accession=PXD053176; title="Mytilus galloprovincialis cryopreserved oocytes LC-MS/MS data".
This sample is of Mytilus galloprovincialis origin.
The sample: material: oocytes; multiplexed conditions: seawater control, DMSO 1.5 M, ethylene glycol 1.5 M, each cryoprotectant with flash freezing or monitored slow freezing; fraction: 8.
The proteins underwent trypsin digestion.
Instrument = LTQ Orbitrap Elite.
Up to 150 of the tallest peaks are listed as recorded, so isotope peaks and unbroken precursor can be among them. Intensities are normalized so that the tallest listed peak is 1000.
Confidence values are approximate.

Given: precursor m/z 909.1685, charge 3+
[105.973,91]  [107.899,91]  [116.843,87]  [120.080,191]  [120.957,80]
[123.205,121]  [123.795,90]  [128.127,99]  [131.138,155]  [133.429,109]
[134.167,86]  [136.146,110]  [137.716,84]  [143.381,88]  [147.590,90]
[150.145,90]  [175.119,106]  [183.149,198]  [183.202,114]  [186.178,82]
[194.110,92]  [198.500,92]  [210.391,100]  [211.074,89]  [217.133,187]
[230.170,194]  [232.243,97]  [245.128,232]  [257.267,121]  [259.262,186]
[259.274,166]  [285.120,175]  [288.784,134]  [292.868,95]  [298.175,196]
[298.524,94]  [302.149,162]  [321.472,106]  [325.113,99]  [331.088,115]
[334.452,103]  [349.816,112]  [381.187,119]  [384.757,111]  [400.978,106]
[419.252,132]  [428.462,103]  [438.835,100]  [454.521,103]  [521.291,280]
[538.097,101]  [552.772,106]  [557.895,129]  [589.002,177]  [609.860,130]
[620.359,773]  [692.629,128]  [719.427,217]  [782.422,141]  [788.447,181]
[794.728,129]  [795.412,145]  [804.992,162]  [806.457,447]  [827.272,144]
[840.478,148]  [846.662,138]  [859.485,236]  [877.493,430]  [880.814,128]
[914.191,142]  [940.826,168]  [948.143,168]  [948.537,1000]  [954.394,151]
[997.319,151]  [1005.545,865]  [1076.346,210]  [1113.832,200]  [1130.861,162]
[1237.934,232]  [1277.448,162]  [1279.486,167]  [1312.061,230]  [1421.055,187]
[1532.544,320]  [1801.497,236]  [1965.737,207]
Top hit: (tmt)-SFGVVSAAPFGSSAILPISWAYIR
Posterior probability: 90%
Could also be: none close
Calculated monoisotopic mass: 2724.4842 Da
Precursor error: -0.2 ppm
Intensity explained: 37%
Backbone bonds with an ion: 9 of 23
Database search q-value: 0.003
Protein match: Glycine cleavage system P protein (MGAL_10B068987, A0A8B6EPE6)
Species: Mytilus galloprovincialis
Stretches of unproven order: S1-G3, P9-L16, P17-I18, S19-I23
Marked peaks: 120.080 F immonium | 128.127 reporter | 131.138 reporter | 175.119 y1 | 230.170 tag ion | 298.175 int(PIS) | 302.149 int(PFG) | 521.291 b3 | 620.359 b4 | 719.427 b5 | 788.447 b6-18 | 795.412 y6 | 806.457 b6 | 859.485 b7-18 | 877.493 b7 | 948.537 b8 | 1005.545 y8